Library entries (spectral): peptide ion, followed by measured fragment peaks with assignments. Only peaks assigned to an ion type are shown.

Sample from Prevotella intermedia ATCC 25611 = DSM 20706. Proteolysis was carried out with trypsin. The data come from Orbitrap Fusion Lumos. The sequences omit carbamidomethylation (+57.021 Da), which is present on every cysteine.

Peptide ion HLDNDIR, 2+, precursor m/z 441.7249
mz: 86.096; h: 24; id: imm. L/I
mz: 110.071; h: 100; id: imm. H
mz: 112.086; h: 11; id: imm. R-17
mz: 175.118; h: 32; id: y1
mz: 223.155; h: 35; id: a2
mz: 251.150; h: 26; id: b2
mz: 288.203; h: 80; id: y2
mz: 517.273; h: 9; id: y4
mz: 595.246; h: 14; id: b5
mz: 632.300; h: 29; id: y5
mz: 745.383; h: 24; id: y6
ID confidence: 99%

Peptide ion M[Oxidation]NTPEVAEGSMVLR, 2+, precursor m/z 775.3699
mz: 175.119; h: 6; id: y1
mz: 181.097; h: 2; id: internal-TP-18
mz: 198.087; h: 6; id: b2-64
mz: 199.107; h: 3; id: internal-TP
mz: 227.103; h: 5; id: internal-PE
mz: 245.059; h: 9; id: b2-17
mz: 262.086; h: 48; id: b2
mz: 299.135; h: 7; id: b3-64
mz: 326.171; h: 4; id: internal-PEV
mz: 346.107; h: 3; id: b3-17
mz: 363.133; h: 19; id: b3
mz: 387.271; h: 2; id: y3
mz: 594.308; h: 6; id: y11^2+
mz: 635.827; h: 5; id: y12-18^2+
mz: 662.365; h: 14; id: y6
mz: 791.408; h: 11; id: y7
mz: 862.445; h: 29; id: y8
mz: 961.513; h: 19; id: y9
mz: 1090.555; h: 9; id: y10
mz: 1170.591; h: 2; id: y11-17
mz: 1187.607; h: 100; id: y11
mz: 1288.654; h: 8; id: y12
mz: 1402.692; h: 2; id: y13
ID confidence: 99%